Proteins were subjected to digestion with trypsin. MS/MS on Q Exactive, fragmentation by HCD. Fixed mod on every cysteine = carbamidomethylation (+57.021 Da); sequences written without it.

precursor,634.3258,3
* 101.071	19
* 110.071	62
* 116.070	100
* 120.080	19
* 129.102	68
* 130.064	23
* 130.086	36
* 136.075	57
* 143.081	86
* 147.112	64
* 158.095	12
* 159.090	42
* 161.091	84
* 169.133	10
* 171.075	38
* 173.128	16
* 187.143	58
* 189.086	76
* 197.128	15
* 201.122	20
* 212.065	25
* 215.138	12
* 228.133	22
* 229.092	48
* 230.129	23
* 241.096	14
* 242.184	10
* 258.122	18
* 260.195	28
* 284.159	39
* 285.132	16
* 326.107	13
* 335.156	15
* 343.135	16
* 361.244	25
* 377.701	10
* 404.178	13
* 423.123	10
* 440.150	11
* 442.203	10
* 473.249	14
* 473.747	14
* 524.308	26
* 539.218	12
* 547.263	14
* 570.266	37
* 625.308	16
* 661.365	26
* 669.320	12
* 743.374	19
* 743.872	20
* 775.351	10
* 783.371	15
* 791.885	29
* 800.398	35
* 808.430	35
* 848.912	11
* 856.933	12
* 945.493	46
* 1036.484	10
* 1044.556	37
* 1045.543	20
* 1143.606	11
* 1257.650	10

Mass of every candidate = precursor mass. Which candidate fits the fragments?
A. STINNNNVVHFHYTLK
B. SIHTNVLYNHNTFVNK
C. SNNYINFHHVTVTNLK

It's A: STINNNNVVHFHYTLK. The counts of b and y ions that match are 15 for A, 3 for B and 2 for C.

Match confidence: firm
Matched peaks:
- y1, 147.112
- y2, 260.195
- y3, 361.244
- y4, 524.308
- y5, 661.365
- y6, 808.430
- y7, 945.493
- y7++, 473.249
- y8, 1044.556
- y9, 1143.606
- y10, 1257.650
- y12++, 743.374
- y13++, 800.398
- y14++, 856.933
- b2, 189.086
- b10++, 547.263
- y1-H2O, 129.102
- y1-NH3, 130.086
- y2-H2O, 242.184
- y13-NH3++, 791.885
- b2-H2O, 171.075
- b3-H2O, 284.159
- a2, 161.091
- int TI-CO, 187.143
- int TI-H2O, 197.128
- int TI, 215.138
- int IN, 228.133
- int NN, 229.092
- int HF, 285.132
- int NNN, 343.135
- int NNNV, 442.203
- immonium H, 110.071
- immonium F, 120.080
- immonium Y, 136.075
- y7++ 13C, 473.747
- y12++ 13C, 743.872